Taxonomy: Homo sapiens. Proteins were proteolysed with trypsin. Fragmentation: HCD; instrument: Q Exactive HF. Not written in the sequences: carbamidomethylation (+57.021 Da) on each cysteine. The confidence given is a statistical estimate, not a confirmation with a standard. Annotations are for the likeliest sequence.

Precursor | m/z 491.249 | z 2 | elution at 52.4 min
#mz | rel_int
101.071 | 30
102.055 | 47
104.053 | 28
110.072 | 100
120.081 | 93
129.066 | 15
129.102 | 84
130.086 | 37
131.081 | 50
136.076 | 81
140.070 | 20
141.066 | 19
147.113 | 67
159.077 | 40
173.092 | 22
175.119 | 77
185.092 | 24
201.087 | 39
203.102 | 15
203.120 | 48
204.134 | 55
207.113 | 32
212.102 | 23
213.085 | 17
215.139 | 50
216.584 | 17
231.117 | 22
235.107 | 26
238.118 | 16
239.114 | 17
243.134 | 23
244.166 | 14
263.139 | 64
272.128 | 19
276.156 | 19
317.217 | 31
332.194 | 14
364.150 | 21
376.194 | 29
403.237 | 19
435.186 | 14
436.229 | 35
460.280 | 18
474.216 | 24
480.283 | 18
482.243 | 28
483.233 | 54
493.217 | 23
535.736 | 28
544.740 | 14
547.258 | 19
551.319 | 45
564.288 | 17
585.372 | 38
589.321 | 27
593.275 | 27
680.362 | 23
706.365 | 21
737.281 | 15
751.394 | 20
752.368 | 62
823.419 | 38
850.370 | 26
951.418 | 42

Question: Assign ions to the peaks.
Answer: 147.113 -> y1 | 276.156 -> y2 | 460.280 -> y4 | 589.321 -> y5 | 823.419 -> y7 | 159.077 -> b2 | 129.102 -> y1-H2O | 130.086 -> y1-NH3 | 141.066 -> b2-H2O | 212.102 -> b3-H2O | 131.081 -> a2 | 482.243 -> precursor-H2O^2+ | 364.150 -> internal AYE | 435.186 -> internal AYEA | 102.055 -> Imm-E | 136.076 -> Imm-Y

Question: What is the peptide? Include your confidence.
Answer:
* ASAYEALEK: strong, 95%
Looks chimeric with: ETAEAYLGK [z=2] - 204.134 -> y2 | 317.217 -> y3 | 480.283 -> y4 | 551.319 -> y5 | 680.362 -> y6